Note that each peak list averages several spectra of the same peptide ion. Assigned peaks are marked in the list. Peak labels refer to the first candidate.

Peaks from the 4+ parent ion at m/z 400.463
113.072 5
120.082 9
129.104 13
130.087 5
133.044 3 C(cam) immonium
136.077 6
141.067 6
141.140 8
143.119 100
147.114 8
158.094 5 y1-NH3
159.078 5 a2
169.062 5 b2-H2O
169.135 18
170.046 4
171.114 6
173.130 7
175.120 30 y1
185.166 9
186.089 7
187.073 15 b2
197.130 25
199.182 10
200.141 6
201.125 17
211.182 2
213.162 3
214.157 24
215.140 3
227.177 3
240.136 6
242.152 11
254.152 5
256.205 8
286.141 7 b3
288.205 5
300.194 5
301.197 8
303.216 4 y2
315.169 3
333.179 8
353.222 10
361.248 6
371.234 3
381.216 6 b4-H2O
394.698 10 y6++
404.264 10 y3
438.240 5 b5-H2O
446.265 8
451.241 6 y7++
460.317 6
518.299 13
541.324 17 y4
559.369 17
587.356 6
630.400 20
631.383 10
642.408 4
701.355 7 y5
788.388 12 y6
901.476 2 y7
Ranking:
1. EGVIGEILSC(cam)HTKR (confidence 0.99)
Chemical formula: C67H115N21O22S; Monoisotopic mass: 1597.8246 Da; Explained intensity: 24%; Cleavages seen: 9 of 13; Source protein: 2,7-anhydro-N-acetylneuraminate hydratase (nanY, P39353); Order not fixed by the main ion series: E1-G2, I4-I7

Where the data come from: The sample comes from Escherichia coli. Fragmentation: HCD.